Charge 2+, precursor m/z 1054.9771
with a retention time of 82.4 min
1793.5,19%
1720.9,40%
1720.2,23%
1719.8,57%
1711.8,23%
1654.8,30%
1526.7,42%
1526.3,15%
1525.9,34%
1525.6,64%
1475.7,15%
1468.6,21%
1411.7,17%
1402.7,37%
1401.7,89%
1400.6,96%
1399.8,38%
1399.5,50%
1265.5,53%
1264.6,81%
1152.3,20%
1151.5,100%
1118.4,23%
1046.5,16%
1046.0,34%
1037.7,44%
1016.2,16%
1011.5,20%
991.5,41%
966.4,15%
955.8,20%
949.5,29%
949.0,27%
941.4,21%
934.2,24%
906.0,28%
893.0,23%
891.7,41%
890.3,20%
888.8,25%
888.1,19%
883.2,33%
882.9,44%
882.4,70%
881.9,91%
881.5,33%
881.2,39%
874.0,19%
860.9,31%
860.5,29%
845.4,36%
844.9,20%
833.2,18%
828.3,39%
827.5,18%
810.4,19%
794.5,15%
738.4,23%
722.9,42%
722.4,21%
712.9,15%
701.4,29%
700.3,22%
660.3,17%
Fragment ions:
ion	m/z
y6	660.3
b9-H2O	827.5
b9	845.4
y8	890.3
y18²⁺	949.0
y9	991.5
prec-H2O²⁺	1046.0
b11	1118.4
y10	1151.5
y11	1264.6
y11 isotope	1265.5
y12	1411.7
y13	1468.6
y14	1525.6
y15	1654.8
y16	1711.8
Best candidate: VINAGEGGFLC[+57.0215]TDDDEVAAR, 99%
Molecular formula: C87H137N25O34S
Calculated mass: 2107.9480 Da
Mass error: -4.0 ppm
Bonds covered: 11 of 19
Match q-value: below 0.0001
Protein match: Uncharacterized protein (AB1Y20_004063, A0AB34J733)
Protein positions: 438-457
Species: Prymnesium parvum
Precursor neutral mass: 2107.940 Da
Order not fixed by the main ion series: V1-I2, N3-A4, D15-R20

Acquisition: Sample species: Prymnesium parvum. Bottom-up label-free proteomics of the haptophyte alga Prymnesium parvum strain 12B1, aimed at finding tryptic peptides that confirm expression of the putative giant PKZILLA polyketide synthase proteins. One cell pellet was digested and injected three times as technical replicates. Recorded for this sample: strain: 12B1; material: lyophilized cell pellet; extract: tryptic peptides (urea/SDS lysate). Enzyme used for proteolysis: trypsin. MS instrument: Orbitrap Fusion | fragmentation: CID. Low-resolution MS/MS; allow 0.5 m/z on fragment masses.